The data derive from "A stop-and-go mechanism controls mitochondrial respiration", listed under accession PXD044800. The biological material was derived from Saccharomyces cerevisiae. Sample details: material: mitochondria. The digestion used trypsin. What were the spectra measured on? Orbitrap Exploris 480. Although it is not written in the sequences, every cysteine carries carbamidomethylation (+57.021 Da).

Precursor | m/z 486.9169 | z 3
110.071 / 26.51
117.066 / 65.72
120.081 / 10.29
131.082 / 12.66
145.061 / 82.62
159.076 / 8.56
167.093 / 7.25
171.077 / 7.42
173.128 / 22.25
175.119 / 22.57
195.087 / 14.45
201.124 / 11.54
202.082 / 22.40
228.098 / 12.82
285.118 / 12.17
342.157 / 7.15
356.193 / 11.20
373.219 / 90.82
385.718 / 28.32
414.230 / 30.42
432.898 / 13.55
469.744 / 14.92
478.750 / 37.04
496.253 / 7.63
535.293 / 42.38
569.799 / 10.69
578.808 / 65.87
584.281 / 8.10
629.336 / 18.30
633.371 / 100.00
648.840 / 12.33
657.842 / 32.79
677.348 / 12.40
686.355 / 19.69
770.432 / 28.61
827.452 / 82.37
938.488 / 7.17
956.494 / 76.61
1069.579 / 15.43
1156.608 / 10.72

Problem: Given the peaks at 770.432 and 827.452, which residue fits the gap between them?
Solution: They sit 57.020 apart, and that matches glycine (G) (residue mass 57.021).

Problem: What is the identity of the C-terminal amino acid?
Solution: R (arginine).

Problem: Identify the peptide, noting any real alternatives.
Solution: SGGTSLEGHFLPTR
Posterior probability: 0.99

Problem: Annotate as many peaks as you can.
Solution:
mz,ion
175.119,y_1+
373.219,y_3+
633.371,y_5+
770.432,y_6+
385.718,y_6++
827.452,y_7+
414.230,y_7++
956.494,y_8+
478.750,y_8++
1069.579,y_9+
535.293,y_9++
1156.608,y_10+
578.808,y_10++
629.336,y_11++
657.842,y_12++
686.355,y_13++
145.061,b_2+
202.082,b_3+
356.193,y_3-NH3+
938.488,y_8-H2O+
469.744,y_8-H2O++
569.799,y_10-H2O++
648.840,y_12-H2O++
677.348,y_13-H2O++
285.118,b_4-H2O+
117.066,a_2+
131.082,int GT-CO
159.076,int GT
167.093,int GH-CO
173.128,int SL-CO
195.087,int GH
201.124,int SL
342.157,int GHF
110.071,immonium H
120.081,immonium F

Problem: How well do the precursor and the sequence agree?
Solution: m/z calculated: 486.9160. Resulting error: +1.8 ppm.